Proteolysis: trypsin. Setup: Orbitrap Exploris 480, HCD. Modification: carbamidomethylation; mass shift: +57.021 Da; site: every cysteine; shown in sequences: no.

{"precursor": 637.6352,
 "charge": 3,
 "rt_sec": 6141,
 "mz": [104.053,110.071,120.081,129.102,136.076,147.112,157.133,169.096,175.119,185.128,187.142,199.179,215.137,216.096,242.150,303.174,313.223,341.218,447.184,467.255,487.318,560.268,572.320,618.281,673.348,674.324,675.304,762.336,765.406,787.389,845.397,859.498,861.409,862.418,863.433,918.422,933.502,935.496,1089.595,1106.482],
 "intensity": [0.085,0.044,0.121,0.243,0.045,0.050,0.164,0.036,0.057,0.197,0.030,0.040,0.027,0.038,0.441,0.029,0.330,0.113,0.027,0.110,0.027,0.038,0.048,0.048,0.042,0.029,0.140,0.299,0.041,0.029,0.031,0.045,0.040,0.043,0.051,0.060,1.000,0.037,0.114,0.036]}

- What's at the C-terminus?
  Arginine [R].

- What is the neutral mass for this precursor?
  Evaluating 3 × (m/z − 1.00728) gives 1909.884 Da.

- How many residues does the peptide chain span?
  19 residues long.

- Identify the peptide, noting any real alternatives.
  NTDLTFIGMGVSGGEEGAR (99%)

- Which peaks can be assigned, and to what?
  762.336 is y8 | 675.304 is y7 | 120.081 is imm F | 104.053 is imm M | 918.422 is y10 | 175.119 is y1 | 618.281 is y6 | 862.418 is b8 | 861.409 is y9 | 216.096 is b2 | 1106.482 is y12 | 845.397 is b8-17 | 303.174 is y3 | 674.324 is b6-18 | 787.389 is b7-18
Probable second peptide in the scan: ALGVPAYDLLGGK [z=2] - 147.112 is y1 | 185.128 is b2 | 242.150 is b3 | 341.218 is b4 | 487.318 is y5 | 765.406 is y7 | 933.502 is y9 | 1089.595 is y11